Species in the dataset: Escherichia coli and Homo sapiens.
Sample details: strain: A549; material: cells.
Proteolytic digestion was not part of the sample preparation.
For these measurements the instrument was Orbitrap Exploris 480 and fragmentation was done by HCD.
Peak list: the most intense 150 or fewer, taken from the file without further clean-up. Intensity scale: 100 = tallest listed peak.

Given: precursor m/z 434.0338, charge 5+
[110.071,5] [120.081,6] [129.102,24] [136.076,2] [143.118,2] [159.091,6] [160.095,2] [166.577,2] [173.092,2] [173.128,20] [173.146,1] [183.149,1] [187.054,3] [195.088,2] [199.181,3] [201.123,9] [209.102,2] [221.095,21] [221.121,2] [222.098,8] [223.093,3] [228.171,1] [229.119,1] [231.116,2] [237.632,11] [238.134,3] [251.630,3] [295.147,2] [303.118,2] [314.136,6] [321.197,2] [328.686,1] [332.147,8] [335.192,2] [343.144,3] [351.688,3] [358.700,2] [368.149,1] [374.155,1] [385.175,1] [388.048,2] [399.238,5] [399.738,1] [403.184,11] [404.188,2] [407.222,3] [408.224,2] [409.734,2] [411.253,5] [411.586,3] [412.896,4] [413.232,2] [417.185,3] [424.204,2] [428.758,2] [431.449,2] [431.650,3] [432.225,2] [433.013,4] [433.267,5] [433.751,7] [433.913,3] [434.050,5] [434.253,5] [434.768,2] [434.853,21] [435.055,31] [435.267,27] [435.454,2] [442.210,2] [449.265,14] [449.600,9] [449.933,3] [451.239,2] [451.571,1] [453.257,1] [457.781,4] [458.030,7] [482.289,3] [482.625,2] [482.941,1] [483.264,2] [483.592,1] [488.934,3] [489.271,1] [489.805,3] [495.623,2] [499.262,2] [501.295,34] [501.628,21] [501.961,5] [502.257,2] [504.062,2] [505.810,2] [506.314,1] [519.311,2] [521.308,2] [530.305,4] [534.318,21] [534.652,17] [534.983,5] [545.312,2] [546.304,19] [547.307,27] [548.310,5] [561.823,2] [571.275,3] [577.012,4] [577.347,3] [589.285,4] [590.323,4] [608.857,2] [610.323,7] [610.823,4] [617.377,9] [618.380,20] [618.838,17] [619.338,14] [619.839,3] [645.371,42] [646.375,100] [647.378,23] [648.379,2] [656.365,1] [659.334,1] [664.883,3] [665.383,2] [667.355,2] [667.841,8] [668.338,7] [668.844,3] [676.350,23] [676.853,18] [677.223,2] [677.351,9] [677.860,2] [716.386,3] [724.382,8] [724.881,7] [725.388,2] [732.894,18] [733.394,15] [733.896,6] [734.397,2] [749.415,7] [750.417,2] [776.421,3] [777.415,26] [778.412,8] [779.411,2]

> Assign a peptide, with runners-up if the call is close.
GHHAVSLLDGGLRHWLRQN (0.99)

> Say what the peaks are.
530.31 y4 | 716.39 y5 | 358.70 y5++ | 561.82 y8++ | 590.32 y9++ | 618.84 y10++ | 412.90 y10+++ | 676.35 y11++ | 451.24 y11+++ | 732.89 y12++ | 488.93 y12+++ | 195.09 b2 | 332.15 b3 | 166.58 b3++ | 403.18 b4 | 502.26 b5 | 251.63 b5++ | 589.29 b6 | 295.15 b6++ | 351.69 b7++ | 610.32 y10-NH3++ | 667.36 y11-H2O++ | 667.84 y11-NH3++ | 724.38 y12-NH3++ | 314.14 b3-H2O | 385.18 b4-H2O | 571.28 b6-H2O | 110.07 imm. H | 159.09 imm. W | 160.10 imm. W isotope | 404.19 b4 isotope | 413.23 y10+++ isotope | 451.57 y11+++ isotope | 489.27 y12+++ isotope | 610.82 y10-NH3++ isotope | 619.34 y10++ isotope | 619.84 y10++ 2nd isotope | 668.34 y11-NH3++ isotope | 668.84 y11-NH3++ 2nd isotope | 676.85 y11++ isotope | 677.35 y11++ 2nd isotope | 724.88 y12-NH3++ isotope | 725.39 y12-NH3++ 2nd isotope | 733.39 y12++ isotope | 733.90 y12++ 2nd isotope | 734.40 y12++ 3rd isotope

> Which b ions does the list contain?
b2, b3, b4, b5, b6 and b7.

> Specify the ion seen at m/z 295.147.
That peak, m/z 295.147, is b6++: the first 6 residues (GHHAVS), charge 2+.

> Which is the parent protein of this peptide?
3-mercaptopyruvate sulfurtransferase (MPST, P25325, Homo sapiens), residues 121 to 139.